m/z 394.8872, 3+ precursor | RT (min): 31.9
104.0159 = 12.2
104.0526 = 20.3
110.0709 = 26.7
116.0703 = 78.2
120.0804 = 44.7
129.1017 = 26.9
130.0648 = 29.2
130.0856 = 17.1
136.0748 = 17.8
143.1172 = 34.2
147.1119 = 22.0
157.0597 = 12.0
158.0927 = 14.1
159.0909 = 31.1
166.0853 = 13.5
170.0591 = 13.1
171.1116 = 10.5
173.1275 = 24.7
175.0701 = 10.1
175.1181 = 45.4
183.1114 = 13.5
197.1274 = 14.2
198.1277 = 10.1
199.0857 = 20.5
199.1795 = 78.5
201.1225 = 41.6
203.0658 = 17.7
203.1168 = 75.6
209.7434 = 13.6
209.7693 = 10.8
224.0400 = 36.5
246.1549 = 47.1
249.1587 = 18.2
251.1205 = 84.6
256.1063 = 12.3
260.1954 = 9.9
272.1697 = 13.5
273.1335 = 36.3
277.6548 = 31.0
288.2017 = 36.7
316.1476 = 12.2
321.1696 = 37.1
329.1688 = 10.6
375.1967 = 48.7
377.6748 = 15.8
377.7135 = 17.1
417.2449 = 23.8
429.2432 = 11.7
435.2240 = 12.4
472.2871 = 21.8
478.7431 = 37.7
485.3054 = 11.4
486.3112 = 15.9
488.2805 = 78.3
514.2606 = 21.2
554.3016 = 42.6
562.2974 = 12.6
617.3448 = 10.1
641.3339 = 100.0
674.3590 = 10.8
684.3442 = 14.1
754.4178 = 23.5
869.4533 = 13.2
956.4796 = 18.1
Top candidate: LISDISHELR, probability 99%
Modified residues: none | Formula: C51H87N15O17 | Mass error: -0.6 ppm | Bonds covered: 8 of 9 | Order taken from the database: none
Peak identities: 110.0709 is H immonium | 158.0927 is y1-NH3 | 175.1181 is y1 | 199.1795 is a2 | 277.6548 is y4++ | 288.2017 is y2 | 316.1476 is int(ISD) | 321.1696 is y5++ | 377.7135 is y6++ | 417.2449 is y3 | 435.2240 is y7++ | 478.7431 is y8++ | 554.3016 is y4 | 641.3339 is y5 | 754.4178 is y6 | 869.4533 is y7 | 956.4796 is y8

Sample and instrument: The digestion used trypsin. The data come from Q Exactive HF.